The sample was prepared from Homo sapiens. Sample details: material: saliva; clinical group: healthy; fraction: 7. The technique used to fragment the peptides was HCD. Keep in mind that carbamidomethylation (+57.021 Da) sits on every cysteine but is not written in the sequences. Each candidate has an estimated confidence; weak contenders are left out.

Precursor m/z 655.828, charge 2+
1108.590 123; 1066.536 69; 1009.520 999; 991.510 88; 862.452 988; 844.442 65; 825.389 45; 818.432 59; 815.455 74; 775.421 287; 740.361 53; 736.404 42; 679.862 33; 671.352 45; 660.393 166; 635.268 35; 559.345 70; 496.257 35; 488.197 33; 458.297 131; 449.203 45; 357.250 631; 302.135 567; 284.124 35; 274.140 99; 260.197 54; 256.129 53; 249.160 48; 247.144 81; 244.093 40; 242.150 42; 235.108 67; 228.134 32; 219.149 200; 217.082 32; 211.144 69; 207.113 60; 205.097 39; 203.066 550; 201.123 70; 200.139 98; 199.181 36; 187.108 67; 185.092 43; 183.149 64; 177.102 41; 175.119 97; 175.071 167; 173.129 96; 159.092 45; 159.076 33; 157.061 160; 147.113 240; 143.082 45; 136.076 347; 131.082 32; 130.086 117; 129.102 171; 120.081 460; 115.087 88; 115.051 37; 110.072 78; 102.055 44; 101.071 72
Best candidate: SDVFSDTTTPIK, firm
Formula: C57H91N13O22; Intensity explained: 75%; Cleavages seen: 10 of 11; Protein match: Vinculin (VCL, P18206); Location: 596-607; Protein's organism: Homo sapiens; Measured neutral mass: 1309.641 Da
Interpreted peaks: 1009.520: y9 | 862.452: y8 | 357.250: y3 | 302.135: b3 | 203.066: b2 | 120.081: imm F | 775.421: y7 | 147.113: y1 | 219.149: VF-28 internal | 129.102: y1-18 | 175.071: a2 | 660.393: y6 | 458.297: y4 | 1108.590: y10 | 130.086: y1-17 | 274.140: a3 | 991.510: y9-18 | 247.144: VF internal | 559.345: y5 | 211.144: PI internal | 235.108: FS internal | 844.442: y8-18 | 183.149: PI-28 internal | 207.113: FS-28 internal | 260.197: y2 | 449.203: b4 | 496.257: y9-18^2+ | 284.124: b3-18 | 217.082: DT internal